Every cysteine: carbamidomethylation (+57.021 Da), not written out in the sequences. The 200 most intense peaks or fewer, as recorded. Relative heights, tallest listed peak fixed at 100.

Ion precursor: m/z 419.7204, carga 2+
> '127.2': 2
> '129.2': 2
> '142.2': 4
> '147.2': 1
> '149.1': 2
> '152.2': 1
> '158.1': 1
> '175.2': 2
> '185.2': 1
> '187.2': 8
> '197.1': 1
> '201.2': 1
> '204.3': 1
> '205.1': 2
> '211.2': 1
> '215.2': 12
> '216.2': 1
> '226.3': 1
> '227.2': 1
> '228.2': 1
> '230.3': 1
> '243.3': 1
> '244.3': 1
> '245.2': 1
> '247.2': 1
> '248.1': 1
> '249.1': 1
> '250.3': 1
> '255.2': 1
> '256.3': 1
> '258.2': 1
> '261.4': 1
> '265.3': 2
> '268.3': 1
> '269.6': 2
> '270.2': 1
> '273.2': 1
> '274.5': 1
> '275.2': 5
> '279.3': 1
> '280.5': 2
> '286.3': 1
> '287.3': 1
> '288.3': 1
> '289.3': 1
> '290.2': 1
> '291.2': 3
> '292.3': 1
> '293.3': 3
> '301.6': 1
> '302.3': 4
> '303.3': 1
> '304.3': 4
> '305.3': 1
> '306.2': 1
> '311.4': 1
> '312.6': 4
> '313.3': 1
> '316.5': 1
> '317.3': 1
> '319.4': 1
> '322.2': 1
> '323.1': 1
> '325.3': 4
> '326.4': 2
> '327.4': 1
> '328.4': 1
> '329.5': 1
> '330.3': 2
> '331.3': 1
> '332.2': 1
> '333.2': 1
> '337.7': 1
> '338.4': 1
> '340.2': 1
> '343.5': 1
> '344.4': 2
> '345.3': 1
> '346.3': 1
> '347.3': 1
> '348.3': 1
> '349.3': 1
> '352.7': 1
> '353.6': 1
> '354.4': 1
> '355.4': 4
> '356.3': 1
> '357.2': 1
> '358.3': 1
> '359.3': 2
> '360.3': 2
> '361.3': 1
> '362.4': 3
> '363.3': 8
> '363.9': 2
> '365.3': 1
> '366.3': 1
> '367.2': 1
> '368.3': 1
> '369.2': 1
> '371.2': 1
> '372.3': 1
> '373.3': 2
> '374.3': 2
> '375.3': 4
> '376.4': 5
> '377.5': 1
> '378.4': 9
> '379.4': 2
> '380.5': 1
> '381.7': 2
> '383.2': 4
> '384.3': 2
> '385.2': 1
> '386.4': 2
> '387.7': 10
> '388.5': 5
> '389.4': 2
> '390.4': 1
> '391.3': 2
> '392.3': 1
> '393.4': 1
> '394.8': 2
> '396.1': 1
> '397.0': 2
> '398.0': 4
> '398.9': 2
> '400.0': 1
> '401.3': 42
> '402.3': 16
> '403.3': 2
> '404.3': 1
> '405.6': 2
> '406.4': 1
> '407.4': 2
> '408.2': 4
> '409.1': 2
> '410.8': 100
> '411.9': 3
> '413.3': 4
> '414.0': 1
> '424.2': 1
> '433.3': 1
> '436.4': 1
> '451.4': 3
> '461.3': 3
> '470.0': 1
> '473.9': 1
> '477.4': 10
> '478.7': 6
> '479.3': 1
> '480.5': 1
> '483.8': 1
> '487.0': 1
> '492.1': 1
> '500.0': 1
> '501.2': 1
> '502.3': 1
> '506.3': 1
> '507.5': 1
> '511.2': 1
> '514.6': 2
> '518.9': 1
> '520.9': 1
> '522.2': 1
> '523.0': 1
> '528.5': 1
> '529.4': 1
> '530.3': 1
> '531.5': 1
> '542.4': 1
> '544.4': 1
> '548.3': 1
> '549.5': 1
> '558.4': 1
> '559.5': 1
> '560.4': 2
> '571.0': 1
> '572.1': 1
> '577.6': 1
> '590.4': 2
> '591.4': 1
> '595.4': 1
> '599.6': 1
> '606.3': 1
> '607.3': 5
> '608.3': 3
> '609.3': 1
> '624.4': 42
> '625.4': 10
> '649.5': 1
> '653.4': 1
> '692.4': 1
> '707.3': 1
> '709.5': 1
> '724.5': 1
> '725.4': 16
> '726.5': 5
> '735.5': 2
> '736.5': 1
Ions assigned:
410.8 p-18^2+
624.4 y6
725.4 y7
215.2 b2
625.4 y6 iso1
477.4 y5
378.4 y4
187.2 a2 or y2-17
363.3 y7^2+
726.5 y7 iso1
291.2 y3
461.3 b4
379.4 y4 iso1
Suggested sequence: ITM(ox)VSSGK
Reliability: 0.95
Modifications: oxidation on M3 | Molecular formula: C34H63N9O13S | Precursor error: -0.4 ppm | Share of listed intensity explained: 40% | Bonds covered: 5 of 7 | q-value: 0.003 | Neutral mass: 837.426 Da | Order not fixed by the main ion series: S6-K8

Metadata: Species sampled: Magallana gigas. The protease used was trypsin. Low-resolution MS/MS; allow 0.5 m/z on fragment masses.